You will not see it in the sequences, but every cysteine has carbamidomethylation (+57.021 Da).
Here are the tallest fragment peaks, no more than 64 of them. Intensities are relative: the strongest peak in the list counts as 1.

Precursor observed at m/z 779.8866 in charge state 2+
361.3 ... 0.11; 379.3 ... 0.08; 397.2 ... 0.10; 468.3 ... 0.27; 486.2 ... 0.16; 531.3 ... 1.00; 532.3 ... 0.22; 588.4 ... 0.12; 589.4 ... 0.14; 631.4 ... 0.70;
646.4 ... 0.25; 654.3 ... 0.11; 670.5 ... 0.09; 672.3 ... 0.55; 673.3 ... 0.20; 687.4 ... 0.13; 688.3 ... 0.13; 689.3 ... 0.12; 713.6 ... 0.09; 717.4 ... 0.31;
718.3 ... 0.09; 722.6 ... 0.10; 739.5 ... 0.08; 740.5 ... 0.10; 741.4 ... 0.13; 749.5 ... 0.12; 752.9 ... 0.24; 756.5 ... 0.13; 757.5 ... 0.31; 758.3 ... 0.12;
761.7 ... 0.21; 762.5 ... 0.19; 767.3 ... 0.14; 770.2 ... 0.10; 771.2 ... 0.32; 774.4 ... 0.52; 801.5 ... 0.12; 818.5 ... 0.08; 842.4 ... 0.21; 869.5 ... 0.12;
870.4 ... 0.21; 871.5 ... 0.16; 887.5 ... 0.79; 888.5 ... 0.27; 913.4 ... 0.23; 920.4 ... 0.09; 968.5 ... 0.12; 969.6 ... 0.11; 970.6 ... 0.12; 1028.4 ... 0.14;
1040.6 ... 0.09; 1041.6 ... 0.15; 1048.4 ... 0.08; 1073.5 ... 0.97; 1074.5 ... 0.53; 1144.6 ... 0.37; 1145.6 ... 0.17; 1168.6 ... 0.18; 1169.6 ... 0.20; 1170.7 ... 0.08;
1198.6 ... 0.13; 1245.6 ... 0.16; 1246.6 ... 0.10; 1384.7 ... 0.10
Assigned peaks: y2 (361.3), y4 (531.3), y5 (646.4), y6 (717.4), y7 (774.4), y8 (887.5), y9 (1073.5), y10 (1144.6), y11 (1245.6), y13 2+ (722.6), b5 (486.2), b6 (672.3), b8 (842.4), b9 (913.4), b10 (1028.4), b12 (1198.6), b13 (1384.7), y8-H2O (869.5), y8-NH3 (870.4), b4-H2O (397.2), b5-H2O (468.3), b6-H2O (654.3), b7-H2O (767.3), precursor-H2O 2+ (771.2), y4 13C (532.3), b6 13C (673.3), y6 13C (718.3), y8 13C (888.5), y9 13C (1074.5), y10 13C (1145.6), y11 13C (1246.6)
Best candidate: DPTTAWLGADGLWR
Reliability: 99%
Modifications: none | Molecular formula: C71H103N19O21 | Precursor error: +0.7 ppm | Intensity explained: 65% | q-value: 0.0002 | Measured neutral mass: 1557.759 Da

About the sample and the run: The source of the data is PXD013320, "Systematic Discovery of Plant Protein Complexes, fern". Material from Ceratopteris richardii was analysed. Native protein complexes of fern (Ceratopteris richardii) frond extract were separated by size exclusion chromatography to profile co-fractionating proteins. Runs are consecutive fractions of a single separation, with no treatment comparison. Recorded for this sample: run type: fraction series; material: frond extract; extract: native extract, size exclusion chromatography. enzyme=trypsin. The mass spectrometer used for acquisition was Orbitrap Fusion. Fragments were measured at unit resolution, so match them within 0.5 m/z.